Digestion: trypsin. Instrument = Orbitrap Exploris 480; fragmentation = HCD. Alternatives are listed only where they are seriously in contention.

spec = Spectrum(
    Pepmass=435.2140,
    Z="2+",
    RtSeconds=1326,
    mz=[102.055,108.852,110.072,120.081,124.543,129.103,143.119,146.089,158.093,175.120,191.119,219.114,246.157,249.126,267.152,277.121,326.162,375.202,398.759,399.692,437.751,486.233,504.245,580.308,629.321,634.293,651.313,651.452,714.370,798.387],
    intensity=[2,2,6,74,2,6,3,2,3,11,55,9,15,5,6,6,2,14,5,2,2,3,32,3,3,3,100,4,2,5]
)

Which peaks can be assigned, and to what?
m/z 175.120: y1 +R
m/z 246.157: y2 +A
m/z 375.202: y3 +E
m/z 504.245: y4 +E
m/z 651.313: y5 +F
m/z 326.162: y5 2+
m/z 798.387: y6 +F
m/z 399.692: y6 2+
m/z 219.114: b2 +AF
m/z 158.093: y1-NH3
m/z 486.233: y4-H2O
m/z 634.293: y5-NH3
m/z 191.119: a2
m/z 249.126: int. FE-CO
m/z 277.121: int. FE
m/z 102.055: imm. E
m/z 120.081: imm. F

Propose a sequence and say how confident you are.
AFFEEAR, probability 0.99

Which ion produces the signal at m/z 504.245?
At m/z 504.245: y4, corresponding to the last 4 residues (EEAR), charge 1+.